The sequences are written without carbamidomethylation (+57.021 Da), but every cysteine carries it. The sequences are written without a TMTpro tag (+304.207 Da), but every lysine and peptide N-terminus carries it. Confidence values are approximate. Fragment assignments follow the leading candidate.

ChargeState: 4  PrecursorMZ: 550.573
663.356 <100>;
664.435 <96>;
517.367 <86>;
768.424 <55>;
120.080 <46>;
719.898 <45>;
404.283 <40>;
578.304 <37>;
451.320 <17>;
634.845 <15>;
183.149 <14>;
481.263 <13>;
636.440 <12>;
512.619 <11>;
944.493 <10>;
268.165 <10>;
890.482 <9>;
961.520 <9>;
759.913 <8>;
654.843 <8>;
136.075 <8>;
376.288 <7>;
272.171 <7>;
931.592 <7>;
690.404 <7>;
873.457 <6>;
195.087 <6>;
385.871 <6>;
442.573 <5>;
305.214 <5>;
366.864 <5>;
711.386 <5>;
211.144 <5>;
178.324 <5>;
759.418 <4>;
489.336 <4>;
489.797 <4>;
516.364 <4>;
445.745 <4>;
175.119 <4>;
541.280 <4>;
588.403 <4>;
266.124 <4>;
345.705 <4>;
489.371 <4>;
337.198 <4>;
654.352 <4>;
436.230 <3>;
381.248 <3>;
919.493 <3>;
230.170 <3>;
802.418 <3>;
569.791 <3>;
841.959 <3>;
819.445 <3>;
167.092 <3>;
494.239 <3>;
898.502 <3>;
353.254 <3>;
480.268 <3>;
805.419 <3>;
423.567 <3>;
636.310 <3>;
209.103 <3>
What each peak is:
  175.12 y1
  272.17 y2
  690.40 y5
  345.71 y5++
  819.45 y6
  890.48 y7
  445.75 y7++
  961.52 y8
  481.26 y8++
  366.86 y9+++
  578.30 y10++
  385.87 y10+++
  634.85 y11++
  423.57 y11+++
  663.36 y12++
  442.57 y12+++
  719.90 y13++
  480.27 y13+++
  768.42 y14++
  512.62 y14+++
  841.96 y15++
  898.50 y16++
  404.28 b1
  517.37 b2
  664.44 b3
  931.59 b6
  802.42 y6-NH3
  873.46 y7-NH3
  944.49 y8-NH3
  541.28 y9-NH3++
  569.79 y10-NH3++
  654.35 y12-H2O++
  654.84 y12-NH3++
  711.39 y13-NH3++
  759.42 y14-H2O++
  759.91 y14-NH3++
  376.29 a1
  489.37 a2
  636.44 a3
  167.09 int(GH-CO)
  183.15 int(PL-CO)
  195.09 int(GH)
  209.10 int(HA)
  211.14 int(PL)
  266.12 int(GHA)
  268.17 int(PLG)
  381.25 int(PLGL)
  120.08 F immonium
  136.08 Y immonium
  305.21 intact tag
Likeliest peptide: VLFPLGLGHAAEYVRPR
Confidence in the match: very high, 99%
Modified residues: only the fixed ones
Chemical formula: C97[13C]7H164N26[15N]2O24
Theoretical neutral mass: 2198.2649 Da
Matched intensity: 92%
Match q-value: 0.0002
From protein: Ubiquinone biosynthesis monooxygenase COQ6, mitochondrial (COQ6, Q9Y2Z9)
Location: 344-360
Organism: Homo sapiens
Precursor neutral mass: 2198.263 Da

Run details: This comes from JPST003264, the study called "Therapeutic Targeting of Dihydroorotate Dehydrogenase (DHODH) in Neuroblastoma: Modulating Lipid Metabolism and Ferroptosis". The sample was sourced from Homo sapiens. The sample: strain: SK-N-BE(2)C; material: cells; medium: DMEM with 10% fetal bovine serum; mixed conditions: Regorafenib vs DMSO vehicle, DHODH shRNA knockdown vs LacZ control; fraction: fraction 7. Digestion: trypsin. Instrument: Orbitrap Fusion Lumos, HCD.